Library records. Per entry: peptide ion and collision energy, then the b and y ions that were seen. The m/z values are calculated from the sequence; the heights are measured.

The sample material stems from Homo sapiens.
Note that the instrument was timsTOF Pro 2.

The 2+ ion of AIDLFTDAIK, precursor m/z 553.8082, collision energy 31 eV
185.128:56 b2;
260.197:12 y2;
300.155:55 b3;
331.234:16 y3;
413.239:11 b4;
446.261:12 y4;
547.309:100 y5;
560.308:12 b5;
661.356:47 b6;
694.377:43 y6;
776.383:24 b7;
807.461:49 y7;
922.488:45 y8;
1035.572:29 y9

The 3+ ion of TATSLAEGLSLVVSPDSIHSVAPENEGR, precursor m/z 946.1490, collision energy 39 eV
274.140:16 b3;
361.172:10 b4;
474.256:58 b5;
475.226:7 y4;
545.293:41 b6;
548.263:9 y10²⁺;
604.805:15 y11²⁺;
648.321:7 y12²⁺;
674.336:19 b7;
701.321:19 y6;
705.834:14 y13²⁺;
731.357:32 b8;
754.360:32 y14²⁺;
772.358:8 y7;
797.876:55 y15²⁺;
844.441:15 b9;
847.411:45 y16²⁺;
871.427:22 y8;
896.945:59 y17²⁺;
931.473:7 b10;
953.487:50 y18²⁺;
997.003:30 y19²⁺;
1053.545:49 y20²⁺;
1068.563:27 b22²⁺;
1082.056:49 y21²⁺;
1095.518:7 y10;
1143.626:16 b12;
1146.577:100 y22²⁺;
1182.095:29 y23²⁺;
1238.632:16 b25²⁺;
1238.638:8 y24²⁺;
1242.694:18 b13;
1282.154:33 y25²⁺;
1295.634:30 y12;
1332.677:10 y26²⁺;
1507.714:15 y14;
1594.746:7 y15;
1693.814:7 y16

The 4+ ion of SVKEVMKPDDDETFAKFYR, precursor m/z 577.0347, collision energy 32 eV
338.182:78 y2;
444.245:36 b4;
485.251:53 y3;
531.274:31 y8²⁺;
543.314:67 b5;
588.788:62 y9²⁺;
613.346:73 y4;
674.354:34 b6;
684.383:100 y5;
752.341:81 y12²⁺;
816.389:38 y13²⁺;
831.451:33 y6;
932.499:39 y7;
1176.568:69 y9;
1406.622:19 y11

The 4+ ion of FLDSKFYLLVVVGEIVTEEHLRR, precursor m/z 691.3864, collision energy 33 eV
261.160:14 b2;
470.752:38 y7²⁺;
507.768:31 b8²⁺;
520.286:51 y8²⁺;
581.363:27 y4;
613.845:60 b10²⁺;
641.349:23 y10²⁺;
669.860:100 y11²⁺;
719.394:63 y12²⁺;
738.382:33 b6;
768.928:49 y13²⁺;
818.462:92 y14²⁺;
839.448:23 y6;
875.005:29 y15²⁺;
901.445:66 b7;
940.496:28 y7;
1014.529:58 b8;
1039.564:38 y8;
1086.612:28 y18²⁺;
1127.614:56 b9;
1226.682:11 b10

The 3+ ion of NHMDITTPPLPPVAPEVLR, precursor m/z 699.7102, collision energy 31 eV
252.109:11 b2;
440.766:46 y8²⁺;
455.708:24 b8²⁺;
489.293:100 y9²⁺;
498.177:25 b4;
594.361:25 y11²⁺;
609.303:4 b11²⁺;
611.261:25 b5;
613.367:5 y5;
642.887:10 y12²⁺;
684.404:15 y6;
693.411:10 y13²⁺;
712.308:5 b6;
783.472:16 y7;
791.408:4 b15²⁺;
813.356:23 b7;
880.525:25 y8;
977.578:5 y9;
1090.662:10 y10;
1120.546:15 b10

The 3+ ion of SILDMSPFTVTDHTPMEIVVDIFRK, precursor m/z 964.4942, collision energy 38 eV
314.207:31 b3;
429.234:25 b4;
450.282:49 y3;
678.393:100 y5;
951.934:25 b17²⁺;
1074.562:25 y18²⁺;
1091.544:44 b10;
1123.088:55 y19²⁺;
1166.604:12 y20²⁺;
1346.180:31 y23²⁺

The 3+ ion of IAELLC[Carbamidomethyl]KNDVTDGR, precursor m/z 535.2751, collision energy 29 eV
232.140:44 y2;
314.171:48 b3;
347.167:52 y3;
427.255:100 b4;
448.215:79 y4;
452.728:45 y8²⁺;
532.743:37 y9²⁺;
547.283:85 y5;
589.285:51 y10²⁺;
645.827:41 y11²⁺;
662.310:36 y6;
710.348:53 y12²⁺;
745.867:62 y13²⁺;
776.353:51 y7;
904.448:42 y8;
1057.535:25 b9;
1064.479:53 y9;
1156.603:12 b10;
1177.563:26 y10

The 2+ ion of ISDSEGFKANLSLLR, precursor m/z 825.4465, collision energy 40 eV
316.150:45 b3;
401.287:47 y3;
403.182:100 b4;
488.319:47 y4;
532.225:87 b5;
601.403:87 y5;
715.446:17 y6;
736.315:37 b7;
786.483:45 y7;
864.410:40 b8;
914.578:53 y8;
935.447:18 b9;
1061.647:33 y9;
1118.668:38 y10;
1162.574:18 b11;
1247.711:38 y11;
1449.770:52 y13

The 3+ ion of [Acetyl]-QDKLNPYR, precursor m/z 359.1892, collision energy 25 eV
321.166:29 b5²⁺;
338.182:100 y2;
435.235:20 y3;
453.246:39 y7²⁺;
662.362:14 y5

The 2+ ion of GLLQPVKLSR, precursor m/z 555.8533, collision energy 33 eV
262.151:14 y2;
284.197:11 b3;
375.235:15 y3;
412.255:5 b4;
503.330:14 y4;
602.398:5 y5;
699.451:100 y6;
827.510:6 y7;
940.594:7 y8

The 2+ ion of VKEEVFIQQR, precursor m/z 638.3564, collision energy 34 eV
228.171:26 b2;
303.178:27 y2;
357.213:28 b3;
431.236:30 y3;
486.256:38 b4;
544.320:28 y4;
585.324:5 b5;
691.389:93 y5;
732.393:34 b6;
790.457:38 y6;
845.477:10 b7;
919.500:40 y7;
973.535:8 b8;
1048.542:100 y8;
1176.637:17 y9